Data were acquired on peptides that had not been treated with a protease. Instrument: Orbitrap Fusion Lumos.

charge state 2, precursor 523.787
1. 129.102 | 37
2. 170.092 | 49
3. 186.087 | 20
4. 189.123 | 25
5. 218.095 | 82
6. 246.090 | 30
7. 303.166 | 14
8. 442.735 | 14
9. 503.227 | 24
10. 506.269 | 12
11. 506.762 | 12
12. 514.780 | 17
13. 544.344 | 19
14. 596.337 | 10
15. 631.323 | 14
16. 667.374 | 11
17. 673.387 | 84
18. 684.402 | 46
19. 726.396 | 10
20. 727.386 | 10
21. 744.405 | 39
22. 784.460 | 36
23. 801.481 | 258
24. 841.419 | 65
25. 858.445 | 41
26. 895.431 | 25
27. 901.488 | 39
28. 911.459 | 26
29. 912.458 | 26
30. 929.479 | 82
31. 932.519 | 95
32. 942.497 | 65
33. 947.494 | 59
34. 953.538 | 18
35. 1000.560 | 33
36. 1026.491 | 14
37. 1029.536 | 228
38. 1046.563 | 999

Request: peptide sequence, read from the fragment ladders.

The neutral mass is 1045.559 Da for the 2+ precursor at m/z 523.787.

The y ladder begins at 19.018 (water plus a proton) and is read from the C-terminus:
y2 189.123: +170.105 = maybe A + V, or G + L/I; order not shown
y3 303.166: +114.043 = N
y5 544.344: +241.178 = maybe K + L/I; order not shown
y6 673.387: +129.043 = E
y7 801.481: +128.094 = K
y8 932.519: +131.038 = M
From the final y ion to the full peptide (MH+): 114.05 = N

b series, read from the N-terminus, beginning at a proton (1.007):
b2 246.090: +245.083 = maybe M + N; order not shown
b4 503.227: +257.137 = maybe E + K, or R + T; order not shown
b5 631.323: +128.096 = K
b6 744.405: +113.082 = L/I
b7 858.445: +114.040 = N
b8 929.479: +71.034 = A
Gap between the last b ion and the whole peptide (MH+, less water): 99.08 = V

The sequence assigned to this spectrum is NMKEKINAV, and its computed mass is 1045.559 Da. The ladders do not distinguish L from I.

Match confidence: 99%
Assigned peaks: 189.12 y2; 303.17 y3; 544.34 y5; 673.39 y6; 801.48 y7; 932.52 y8; 246.09 b2; 503.23 b4; 631.32 b5; 744.41 b6; 858.45 b7; 929.48 b8; 784.46 y7-NH3; 726.40 b6-H2O; 727.39 b6-NH3; 841.42 b7-NH3; 912.46 b8-NH3; 218.10 a2; 901.49 a8; 514.78 parent-H2O^2; 1046.56 parent